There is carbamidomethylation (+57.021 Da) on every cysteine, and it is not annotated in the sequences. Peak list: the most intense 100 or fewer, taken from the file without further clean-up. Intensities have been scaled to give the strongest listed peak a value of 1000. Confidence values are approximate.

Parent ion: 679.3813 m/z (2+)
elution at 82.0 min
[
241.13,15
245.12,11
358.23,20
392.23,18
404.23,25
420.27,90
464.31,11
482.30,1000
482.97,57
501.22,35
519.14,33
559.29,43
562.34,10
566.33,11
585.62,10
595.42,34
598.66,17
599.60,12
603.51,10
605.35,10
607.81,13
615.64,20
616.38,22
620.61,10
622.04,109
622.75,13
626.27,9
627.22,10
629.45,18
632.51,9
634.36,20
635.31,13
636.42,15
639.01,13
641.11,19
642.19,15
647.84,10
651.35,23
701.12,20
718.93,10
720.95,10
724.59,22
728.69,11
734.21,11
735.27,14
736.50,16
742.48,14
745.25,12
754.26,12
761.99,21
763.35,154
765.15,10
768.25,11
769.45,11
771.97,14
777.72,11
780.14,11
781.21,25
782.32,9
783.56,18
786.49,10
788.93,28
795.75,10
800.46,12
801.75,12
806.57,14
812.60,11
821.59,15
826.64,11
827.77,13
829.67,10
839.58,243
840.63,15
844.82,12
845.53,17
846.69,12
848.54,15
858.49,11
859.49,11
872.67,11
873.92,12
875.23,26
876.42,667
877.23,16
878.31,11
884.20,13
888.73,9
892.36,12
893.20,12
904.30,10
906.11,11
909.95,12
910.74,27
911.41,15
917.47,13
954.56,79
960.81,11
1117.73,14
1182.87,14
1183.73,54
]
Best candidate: (fo)-VLYDPFLPPLR
Probability correct: 90%
Modifications: formylation on the N-terminus; Theoretical neutral mass: 1356.7442 Da; Mass error: +2.9 ppm
Explained peaks: 404.23 b(3), 420.27 y(7)^2+, 482.30 y(4), 501.22 b(4)-H2O, 519.14 b(4), 559.29 y(9)^2+, 595.42 y(5), 616.38 b(5), 763.35 b(6), 839.58 y(7), 840.63 y(7) iso1, 876.42 b(7), 877.23 b(7) iso1, 954.56 y(8), 1183.73 b(10)

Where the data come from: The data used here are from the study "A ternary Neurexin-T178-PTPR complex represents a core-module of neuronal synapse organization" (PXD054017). Species in the dataset: Mus musculus and Rattus norvegicus. Sample details: material: brain membrane fraction; treatment: affinity purification with anti-NRX1-3; method: Orbitrap Elite, CID top10. Digestion was done with trypsin. Which fragmentation method? CID. The fragment scans are low resolution (about ±0.5 m/z).